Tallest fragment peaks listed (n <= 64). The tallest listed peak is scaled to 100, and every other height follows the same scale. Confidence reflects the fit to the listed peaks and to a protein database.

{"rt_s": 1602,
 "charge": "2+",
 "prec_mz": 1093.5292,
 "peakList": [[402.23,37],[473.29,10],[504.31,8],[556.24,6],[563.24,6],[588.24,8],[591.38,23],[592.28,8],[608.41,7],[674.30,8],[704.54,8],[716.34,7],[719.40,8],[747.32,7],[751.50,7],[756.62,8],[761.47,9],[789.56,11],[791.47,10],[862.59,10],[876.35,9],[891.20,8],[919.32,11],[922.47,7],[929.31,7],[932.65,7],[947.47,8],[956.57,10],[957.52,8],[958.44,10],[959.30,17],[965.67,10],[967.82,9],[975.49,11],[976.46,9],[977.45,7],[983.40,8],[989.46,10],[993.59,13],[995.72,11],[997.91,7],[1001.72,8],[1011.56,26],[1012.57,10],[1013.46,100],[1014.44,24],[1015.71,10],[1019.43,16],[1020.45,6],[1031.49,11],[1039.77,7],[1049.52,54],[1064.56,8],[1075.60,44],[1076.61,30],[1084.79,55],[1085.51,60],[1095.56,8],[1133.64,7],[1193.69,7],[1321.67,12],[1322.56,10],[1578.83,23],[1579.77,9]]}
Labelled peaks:
504.31 → y5
704.54 → y7
791.47 → y8
862.59 → y9
1064.56 → y11
1321.67 → y13
1578.83 → y15
608.41 → b5
956.57 → y18-H2O^2+
719.40 → b6-H2O
975.49 → b8-H2O
591.38 → y6 or b5-NH3
965.67 → y18^2+ or a8
993.59 → b8 or y10
1084.79 → precursor-H2O^2+
1085.51 → precursor-NH3^2+
1322.56 → y13 M+1
1579.77 → y15 M+1
Peptide: QKDHVEQQEAMASLSAQASK (confidence 99%)
Modified residues: none | Precursor error: +0.2 ppm | Share of listed intensity explained: 31% | Bonds covered: 7 of 19 | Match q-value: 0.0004

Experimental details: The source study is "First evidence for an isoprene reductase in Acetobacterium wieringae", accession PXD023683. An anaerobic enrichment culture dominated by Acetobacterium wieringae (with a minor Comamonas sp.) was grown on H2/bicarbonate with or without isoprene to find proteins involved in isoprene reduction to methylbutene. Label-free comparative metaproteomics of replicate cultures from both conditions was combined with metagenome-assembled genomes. The sample: organism: enrichment culture (Acetobacterium wieringae and Comamonas sp.); material: cells; medium: H2/bicarbonate minimal medium; treatment: no isoprene; time: 10 days. The proteins were cleaved with trypsin. Instrument used: Orbitrap Fusion Lumos. Fragmentation used: HCD. Fragment m/z values are accurate only to about 0.5.